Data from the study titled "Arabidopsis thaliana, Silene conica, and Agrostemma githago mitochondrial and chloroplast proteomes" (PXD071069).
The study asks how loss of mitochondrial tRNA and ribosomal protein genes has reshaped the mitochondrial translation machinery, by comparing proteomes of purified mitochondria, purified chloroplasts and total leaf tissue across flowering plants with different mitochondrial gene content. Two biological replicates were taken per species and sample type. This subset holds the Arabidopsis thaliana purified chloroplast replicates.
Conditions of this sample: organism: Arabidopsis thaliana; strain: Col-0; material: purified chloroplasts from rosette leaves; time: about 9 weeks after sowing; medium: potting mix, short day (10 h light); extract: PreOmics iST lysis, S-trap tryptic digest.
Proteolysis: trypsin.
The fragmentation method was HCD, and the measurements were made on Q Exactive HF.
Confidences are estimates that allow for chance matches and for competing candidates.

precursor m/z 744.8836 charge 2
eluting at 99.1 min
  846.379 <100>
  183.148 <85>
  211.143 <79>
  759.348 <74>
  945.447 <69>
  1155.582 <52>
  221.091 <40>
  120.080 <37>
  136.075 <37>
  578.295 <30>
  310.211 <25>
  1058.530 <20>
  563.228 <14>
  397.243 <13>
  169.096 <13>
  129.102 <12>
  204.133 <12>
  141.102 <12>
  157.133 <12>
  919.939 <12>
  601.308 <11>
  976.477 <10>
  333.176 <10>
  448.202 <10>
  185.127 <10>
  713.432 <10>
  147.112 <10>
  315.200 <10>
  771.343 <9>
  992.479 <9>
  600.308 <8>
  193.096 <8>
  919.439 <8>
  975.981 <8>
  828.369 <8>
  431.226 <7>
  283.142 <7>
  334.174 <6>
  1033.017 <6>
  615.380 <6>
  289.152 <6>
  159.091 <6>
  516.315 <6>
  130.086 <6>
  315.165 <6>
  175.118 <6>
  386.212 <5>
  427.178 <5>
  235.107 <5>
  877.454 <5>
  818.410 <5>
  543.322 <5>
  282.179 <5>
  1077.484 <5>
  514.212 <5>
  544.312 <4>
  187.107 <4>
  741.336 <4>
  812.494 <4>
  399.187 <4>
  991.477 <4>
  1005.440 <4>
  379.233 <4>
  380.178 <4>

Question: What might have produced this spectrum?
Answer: YGLPLVSPVDDEGK (0.99)

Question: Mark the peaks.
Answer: 129.102 y1-H2O; 130.086 y1-NH3; 136.075 imm Y; 147.112 y1; 183.148 internal-LP-CO; 187.107 y2-NH3; 193.096 a2; 204.133 y2; 211.143 internal-LP; 221.091 b2; 310.211 internal-PLV; 315.165 y3-H2O; 333.176 y3; 334.174 b3; 380.178 y7^2; 397.243 internal-PLVS; 399.187 internal-SPVD; 427.178 internal-PVDD; 431.226 b4; 448.202 y4; 516.315 a5; 544.312 b5; 563.228 y5; 578.295 y11^2; 741.336 y7-H2O; 759.348 y7; 828.369 y8-H2O; 846.379 y8; 945.447 y9; 1058.530 y10; 1155.582 y11

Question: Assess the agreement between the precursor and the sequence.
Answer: Calculated m/z: 744.8827; error: +1.3 ppm.

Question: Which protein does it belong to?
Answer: Isoleucine--tRNA ligase, chloroplastic/mitochondrial (OVA2, Q8RXK8, Arabidopsis thaliana), residues 470 to 483; the same sequence is also encoded elsewhere (other genes: 3).

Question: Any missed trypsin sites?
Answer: None present.